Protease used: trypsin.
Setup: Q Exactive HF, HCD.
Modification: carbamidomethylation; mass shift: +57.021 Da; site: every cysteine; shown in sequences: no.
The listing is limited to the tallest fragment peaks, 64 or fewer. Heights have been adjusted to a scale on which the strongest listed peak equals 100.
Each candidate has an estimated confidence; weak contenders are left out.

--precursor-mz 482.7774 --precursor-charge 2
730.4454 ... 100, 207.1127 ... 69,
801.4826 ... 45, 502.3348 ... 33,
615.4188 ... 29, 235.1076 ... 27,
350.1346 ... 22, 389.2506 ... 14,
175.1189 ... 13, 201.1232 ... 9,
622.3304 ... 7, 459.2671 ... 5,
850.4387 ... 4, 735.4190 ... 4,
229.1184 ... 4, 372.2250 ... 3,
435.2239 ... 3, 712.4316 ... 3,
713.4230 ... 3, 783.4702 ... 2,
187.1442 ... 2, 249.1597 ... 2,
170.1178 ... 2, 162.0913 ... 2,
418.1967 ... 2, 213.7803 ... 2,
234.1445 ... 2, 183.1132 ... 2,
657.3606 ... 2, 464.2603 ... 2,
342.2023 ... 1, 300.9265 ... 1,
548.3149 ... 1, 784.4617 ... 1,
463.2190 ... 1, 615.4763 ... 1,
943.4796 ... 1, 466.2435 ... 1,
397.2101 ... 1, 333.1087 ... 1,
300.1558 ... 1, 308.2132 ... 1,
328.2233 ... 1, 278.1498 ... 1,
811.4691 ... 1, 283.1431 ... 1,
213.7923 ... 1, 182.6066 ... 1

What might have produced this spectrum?
YADLLK(+86.04)R
Match confidence: 90%

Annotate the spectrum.
175.1189: y1 | 201.1232: int(DL-CO) | 207.1127: a2 | 229.1184: int(DL) | 235.1076: b2 | 300.1558: int(ADL) | 308.2132: y4^2 | 328.2233: int(LK(+86.04)) | 342.2023: int(DLL) | 350.1346: b3 | 372.2250: y2-NH3 | 389.2506: y2 | 435.2239: a4 | 463.2190: b4 | 502.3348: y3 | 615.4188: y4 | 712.4316: y5-H2O | 713.4230: y5-NH3 | 730.4454: y5 | 783.4702: y6-H2O | 784.4617: y6-NH3 | 801.4826: y6

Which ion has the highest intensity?
The annotation at m/z 730.4454 is y5, which stands for the last 5 residues (DLLKR), charge 1+.

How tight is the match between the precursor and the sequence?
Against the calculated m/z of 482.7767, the error is +1.4 ppm.